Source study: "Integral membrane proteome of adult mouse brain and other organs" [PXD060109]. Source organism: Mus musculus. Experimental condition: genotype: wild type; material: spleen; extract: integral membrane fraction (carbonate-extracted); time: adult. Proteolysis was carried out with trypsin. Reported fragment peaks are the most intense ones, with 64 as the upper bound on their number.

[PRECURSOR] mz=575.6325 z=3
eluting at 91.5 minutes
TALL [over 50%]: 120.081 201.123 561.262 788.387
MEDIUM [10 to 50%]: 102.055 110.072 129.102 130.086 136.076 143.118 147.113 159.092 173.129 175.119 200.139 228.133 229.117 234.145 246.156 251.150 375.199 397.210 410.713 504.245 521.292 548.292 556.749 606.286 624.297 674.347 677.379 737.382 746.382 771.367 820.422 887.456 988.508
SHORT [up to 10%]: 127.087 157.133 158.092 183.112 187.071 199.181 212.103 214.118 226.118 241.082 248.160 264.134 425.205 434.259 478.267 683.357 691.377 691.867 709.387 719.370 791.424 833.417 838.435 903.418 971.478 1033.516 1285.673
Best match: VEGGPPSLTVNLGEEAR (99%)
Mods: none; Chemical formula: C73H121N21O27; Monoisotopic mass: 1723.8741 Da; Intensity explained: 54%; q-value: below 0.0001
Identified fragments:
561.262 y5
788.387 y7
201.123 a2
229.117 b2
175.119 y1
674.347 y6
246.156 y2
887.456 y8
606.286 b7-H2O
771.367 y7-NH3
820.422 b9-H2O
200.139 internal NL-CO
375.199 y3
102.055 imm E
988.508 y9
624.297 b7
228.133 internal NL
737.382 b8
504.245 y4
691.867 y13^2+
212.103 internal GGP
709.387 a8
214.118 internal VN
158.092 y1-NH3
719.370 b8-H2O
187.071 internal EG
838.435 b9
683.357 y13-NH3^2+
971.478 y9-NH3
1285.673 y12